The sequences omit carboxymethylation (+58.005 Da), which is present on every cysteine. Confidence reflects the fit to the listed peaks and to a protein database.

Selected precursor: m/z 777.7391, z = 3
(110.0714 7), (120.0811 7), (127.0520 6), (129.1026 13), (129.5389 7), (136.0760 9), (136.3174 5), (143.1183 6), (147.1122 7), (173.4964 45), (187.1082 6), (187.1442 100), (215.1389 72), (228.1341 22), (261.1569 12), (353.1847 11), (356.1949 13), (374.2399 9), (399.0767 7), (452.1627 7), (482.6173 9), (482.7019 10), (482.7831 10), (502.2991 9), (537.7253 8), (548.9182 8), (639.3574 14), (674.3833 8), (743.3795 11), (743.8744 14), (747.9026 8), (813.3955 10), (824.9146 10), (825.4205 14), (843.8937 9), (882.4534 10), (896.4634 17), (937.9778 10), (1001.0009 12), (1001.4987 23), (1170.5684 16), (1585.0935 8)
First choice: TLVQQLYTTLCIEQHQLNK (prob. 99%)
Mods: only the fixed ones
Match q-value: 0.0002
Taxon: Homo sapiens
Observed mass: 2330.195 Da
What each peak is: 147.1122 = y1, 261.1569 = y2, 374.2399 = y3, 502.2991 = y4, 639.3574 = y5, 896.4634 = y7, 1170.5684 = y9, 743.3795 = y12++, 824.9146 = y13++, 215.1389 = b2, 129.1026 = y1-H2O, 1001.0009 = y16-NH3++, 187.1442 = a2, 228.1341 = internal VQ, 356.1949 = internal VQQ, 110.0714 = immonium H, 136.0760 = immonium Y, 743.8744 = y12++ isotope, 825.4205 = y13++ isotope, 1001.4987 = y16-NH3++ isotope

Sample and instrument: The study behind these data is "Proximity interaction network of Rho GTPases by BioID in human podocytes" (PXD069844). The sample was obtained from Homo sapiens. Experimental condition: material: immortalized podocytes, streptavidin pulldown. The protease here was trypsin. Instrument of acquisition: Orbitrap Fusion.